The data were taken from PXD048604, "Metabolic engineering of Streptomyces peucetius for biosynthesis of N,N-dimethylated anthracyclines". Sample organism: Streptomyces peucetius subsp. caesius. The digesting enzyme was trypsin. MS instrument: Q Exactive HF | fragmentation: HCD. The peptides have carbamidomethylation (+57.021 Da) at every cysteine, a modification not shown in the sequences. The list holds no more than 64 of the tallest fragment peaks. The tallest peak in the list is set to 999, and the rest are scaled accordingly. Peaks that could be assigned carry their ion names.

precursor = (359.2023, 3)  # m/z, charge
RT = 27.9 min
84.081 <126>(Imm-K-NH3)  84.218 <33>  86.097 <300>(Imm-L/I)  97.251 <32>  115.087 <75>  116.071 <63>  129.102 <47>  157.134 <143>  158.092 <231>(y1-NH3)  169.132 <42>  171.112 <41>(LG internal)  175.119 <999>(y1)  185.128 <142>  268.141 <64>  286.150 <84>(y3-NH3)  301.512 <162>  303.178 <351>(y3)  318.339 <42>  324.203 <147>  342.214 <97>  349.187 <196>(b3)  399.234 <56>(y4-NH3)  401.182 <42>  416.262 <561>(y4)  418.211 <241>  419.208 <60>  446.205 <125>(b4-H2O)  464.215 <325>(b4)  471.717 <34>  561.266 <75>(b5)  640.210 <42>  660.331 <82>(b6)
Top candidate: KGYDPVLGAR
Estimated confidence: 99%
Not ruled out: none close
Modifications: none; Molecular formula: C48H78N14O14; Theoretical neutral mass: 1074.5822 Da; Precursor mass error: +2.7 ppm; Cleavages seen: 6 of 9; Protein match: ATP-dependent Clp protease ATP-binding subunit (OGH68_20580, A0ABY6ICN5); Organism: Streptomyces peucetius; Stretches of unproven order: K1-Y3, G8-A9